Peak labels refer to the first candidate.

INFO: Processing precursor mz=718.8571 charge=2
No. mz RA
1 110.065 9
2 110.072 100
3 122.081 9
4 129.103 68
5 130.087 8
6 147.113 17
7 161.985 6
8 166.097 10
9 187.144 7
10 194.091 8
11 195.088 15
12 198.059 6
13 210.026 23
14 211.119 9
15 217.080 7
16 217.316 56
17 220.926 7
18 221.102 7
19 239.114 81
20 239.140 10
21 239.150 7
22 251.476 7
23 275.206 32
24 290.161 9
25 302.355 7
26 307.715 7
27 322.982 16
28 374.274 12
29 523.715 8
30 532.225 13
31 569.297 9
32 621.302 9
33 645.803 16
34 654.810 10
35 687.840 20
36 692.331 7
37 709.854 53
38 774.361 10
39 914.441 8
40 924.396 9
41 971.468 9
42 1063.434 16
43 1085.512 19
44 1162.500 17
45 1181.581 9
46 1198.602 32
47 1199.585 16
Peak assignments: 110.072 (immonium H), 239.114 (b2), 129.103 (y1-H2O), 709.854 (precursor-H2O(2+)), 275.206 (y2), 1198.602 (y10), 1085.512 (y9), 1162.500 (b10), 147.113 (y1), 1063.434 (b9), 645.803 (b11(2+)), 195.088 (internal-GH), 532.225 (b9(2+)), 374.274 (y3), 774.361 (b7), 211.119 (a2), 971.468 (y8), 1181.581 (y10-NH3), 914.441 (y7), 130.087 (y1-NH3), 221.102 (b2-H2O)
What it could be:
- HTINGHNC[Carbamidomethyl]EVKK - near certain
Modifications: carbamidomethylation on C8 | Molecular formula: C59H97N21O19S | Precursor error: +0.4 ppm | Cleavages seen: 8 of 11 | Specificity: one end was not made by the enzyme

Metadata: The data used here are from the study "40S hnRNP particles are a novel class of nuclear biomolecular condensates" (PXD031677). The sample analysed here came from Homo sapiens. The digest was prepared with trypsin.